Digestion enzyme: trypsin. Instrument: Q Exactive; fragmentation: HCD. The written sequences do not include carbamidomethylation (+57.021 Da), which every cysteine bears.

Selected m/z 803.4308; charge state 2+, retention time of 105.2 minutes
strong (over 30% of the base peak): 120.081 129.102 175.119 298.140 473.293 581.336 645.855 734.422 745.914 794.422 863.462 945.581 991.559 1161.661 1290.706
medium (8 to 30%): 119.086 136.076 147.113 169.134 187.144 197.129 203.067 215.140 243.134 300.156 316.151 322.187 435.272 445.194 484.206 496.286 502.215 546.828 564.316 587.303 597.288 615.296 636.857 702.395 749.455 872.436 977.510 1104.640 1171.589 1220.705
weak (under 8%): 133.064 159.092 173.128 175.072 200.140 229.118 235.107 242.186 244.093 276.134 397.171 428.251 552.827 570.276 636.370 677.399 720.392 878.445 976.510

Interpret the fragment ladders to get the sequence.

With m/z 803.4308 and charge 2+, the precursor has a neutral mass of 1604.847 Da.

y series, C-terminal residue first, counted from water plus a proton (19.018):
y1 175.119: +156.101 = R
y2 322.187: +147.068 = F
y3 435.272: +113.085 = L/I
y4 564.316: +129.044 = E
y5 677.399: +113.083 = L/I
y6 734.422: +57.023 = G
y7 863.462: +129.040 = E
y8 991.559: +128.097 = K
y9 1104.640: +113.081 = L/I
y10 1161.661: +57.021 = G
y11 1290.706: +129.045 = E
The last y ion falls 315.15 short of MH+, which corresponds to an open gap

The b-ion series, read from the N-terminus, with a start of 1.007 (one proton):
b2 203.067: +202.060 = maybe A + M, or D + S; order not shown
b3 316.151: +113.084 = L/I
b4 445.194: +129.043 = E
b5 502.215: +57.021 = G
b6 615.296: +113.081 = L/I
b8 872.436: +257.140 = maybe E + K, or R + T; order not shown
b? 1171.589: +299.153 = maybe L/I + W; order not shown
MH+ minus water minus the last b ion: 416.25 = an open gap

From these steps alone: {202.060}LEGLKEGLELFR. L is written for L/I.

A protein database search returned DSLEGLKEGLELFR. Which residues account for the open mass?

202.060 Da is DS, whose residues add up to 202.059.
Peptide mass: 1604.841 Da (calculated).

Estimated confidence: 0.99
Identified fragments:
  175.119 y1 +R
  322.187 y2 +F
  435.272 y3 +L
  564.316 y4 +E
  677.399 y5 +L
  734.422 y6 +G
  863.462 y7 +E
  991.559 y8 +K
  496.286 y8++
  1104.640 y9 +L
  552.827 y9++
  1161.661 y10 +G
  581.336 y10++
  1290.706 y11 +E
  645.855 y11++
  702.395 y12++ +L
  745.914 y13++ +S
  203.067 b2 +DS
  316.151 b3 +L
  445.194 b4 +E
  502.215 b5 +G
  615.296 b6 +L
  872.436 b8 +KE
  1171.589 b11 +GLE
  636.857 y11-H2O++
  298.140 b3-H2O
  484.206 b5-H2O
  597.288 b6-H2O
  175.072 a2
  587.303 a6
  794.422 p-H2O++
  215.140 int(LE-CO)
  242.186 int(LK)
  243.134 int(LE)
  300.156 int(LEG)
  428.251 int(EGLK)
  120.081 Imm-F